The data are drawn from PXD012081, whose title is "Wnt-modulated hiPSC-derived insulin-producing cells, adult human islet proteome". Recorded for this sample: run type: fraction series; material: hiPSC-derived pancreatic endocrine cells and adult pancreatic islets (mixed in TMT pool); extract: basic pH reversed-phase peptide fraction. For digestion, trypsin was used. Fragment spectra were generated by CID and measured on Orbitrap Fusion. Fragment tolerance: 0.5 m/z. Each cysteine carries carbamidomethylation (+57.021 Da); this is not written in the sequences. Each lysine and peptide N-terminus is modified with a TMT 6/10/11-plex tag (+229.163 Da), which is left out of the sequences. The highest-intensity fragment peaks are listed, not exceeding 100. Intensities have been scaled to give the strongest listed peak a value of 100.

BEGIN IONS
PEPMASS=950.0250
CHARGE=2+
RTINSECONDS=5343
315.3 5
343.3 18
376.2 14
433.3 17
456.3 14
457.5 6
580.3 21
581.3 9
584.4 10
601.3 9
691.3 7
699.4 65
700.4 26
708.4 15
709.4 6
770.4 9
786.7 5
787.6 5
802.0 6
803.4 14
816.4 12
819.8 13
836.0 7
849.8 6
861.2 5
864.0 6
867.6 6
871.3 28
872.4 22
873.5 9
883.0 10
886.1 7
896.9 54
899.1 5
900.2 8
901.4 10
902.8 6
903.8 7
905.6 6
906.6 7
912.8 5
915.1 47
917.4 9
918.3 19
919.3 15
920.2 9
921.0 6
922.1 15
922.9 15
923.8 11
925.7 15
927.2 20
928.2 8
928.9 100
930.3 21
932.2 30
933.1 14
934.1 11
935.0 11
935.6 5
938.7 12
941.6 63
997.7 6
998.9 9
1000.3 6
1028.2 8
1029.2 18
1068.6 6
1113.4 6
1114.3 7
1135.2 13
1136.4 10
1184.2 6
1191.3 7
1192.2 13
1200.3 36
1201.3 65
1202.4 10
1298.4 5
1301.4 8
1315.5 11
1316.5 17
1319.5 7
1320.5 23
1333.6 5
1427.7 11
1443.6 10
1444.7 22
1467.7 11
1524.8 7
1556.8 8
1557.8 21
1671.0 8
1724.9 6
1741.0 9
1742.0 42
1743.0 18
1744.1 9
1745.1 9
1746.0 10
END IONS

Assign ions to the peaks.
376.2 (y_1) | 433.3 (y_2) | 580.3 (y_3) | 708.4 (y_4) | 871.3 (y_5) | 1113.4 (y_7) | 1200.3 (y_8) | 1315.5 (y_9) | 1443.6 (y_10) | 1556.8 (y_11) | 343.3 (b_1) | 456.3 (b_2) | 584.4 (b_3) | 699.4 (b_4) | 1319.5 (b_9) | 691.3 (y_4-NH3) | 1298.4 (y_9-NH3) | 315.3 (a_1) | 581.3 (y_3 iso1) | 700.4 (b_4 iso1) | 709.4 (y_4 iso1)

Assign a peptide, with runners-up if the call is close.
LIQDSNQYQFGK - 99%

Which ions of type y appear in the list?
y1, y2, y3, y4, y5, y7, y8, y9, y10 and y11.

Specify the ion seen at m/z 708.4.
The peak at m/z 708.4 is assigned to y_4, which represents the last 4 residues (QFGK), charge 1+.

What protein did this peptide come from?
Unconventional myosin-Vc (MYO5C, Q9NQX4), residues 724 to 735.